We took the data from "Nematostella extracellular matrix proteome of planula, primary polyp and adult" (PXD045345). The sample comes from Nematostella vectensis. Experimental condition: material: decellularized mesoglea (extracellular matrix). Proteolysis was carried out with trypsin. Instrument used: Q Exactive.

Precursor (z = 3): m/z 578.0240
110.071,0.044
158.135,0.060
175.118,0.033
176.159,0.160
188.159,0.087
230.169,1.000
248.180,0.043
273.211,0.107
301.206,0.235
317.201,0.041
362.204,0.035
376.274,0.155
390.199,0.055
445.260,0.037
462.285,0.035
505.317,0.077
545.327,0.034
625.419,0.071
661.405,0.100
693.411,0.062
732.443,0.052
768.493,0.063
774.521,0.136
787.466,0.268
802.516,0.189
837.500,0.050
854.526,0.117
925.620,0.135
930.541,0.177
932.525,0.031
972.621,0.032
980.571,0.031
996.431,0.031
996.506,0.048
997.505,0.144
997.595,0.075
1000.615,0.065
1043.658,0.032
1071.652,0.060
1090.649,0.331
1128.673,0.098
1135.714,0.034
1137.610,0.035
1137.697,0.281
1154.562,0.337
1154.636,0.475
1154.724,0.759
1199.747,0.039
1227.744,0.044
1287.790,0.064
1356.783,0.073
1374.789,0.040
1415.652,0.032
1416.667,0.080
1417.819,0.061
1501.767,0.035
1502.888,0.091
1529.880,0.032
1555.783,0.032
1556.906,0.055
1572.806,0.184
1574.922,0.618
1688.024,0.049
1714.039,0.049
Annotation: {"376.274": "y1", "505.317": "y2", "661.405": "y4", "732.443": "y5", "930.541": "y7", "1287.790": "y8", "317.201": "b1", "445.260": "b2", "802.516": "b3", "1000.615": "b5", "1071.652": "b6", "1128.673": "b7", "1227.744": "b8", "1356.783": "b9", "774.521": "a3", "972.621": "a5", "1043.658": "a6", "1199.747": "a8", "230.169": "intact tag"}
Call: [TMT6plex]-SQK[TMT6plex]PTAGVQ[Deamidated]K[TMT6plex] (99%)
Modified residues: a TMT 6/10/11-plex tag on the N-terminus, a TMT 6/10/11-plex tag on K3, deamidation on Q9 and a TMT 6/10/11-plex tag on K10; Elemental formula: C68[13C]12H137N16[15N]3O22; Theoretical neutral mass: 1731.0499 Da; Mass error: +0.1 ppm; Taxon: Nematostella vectensis; Residues the ladder does not order: P4-T5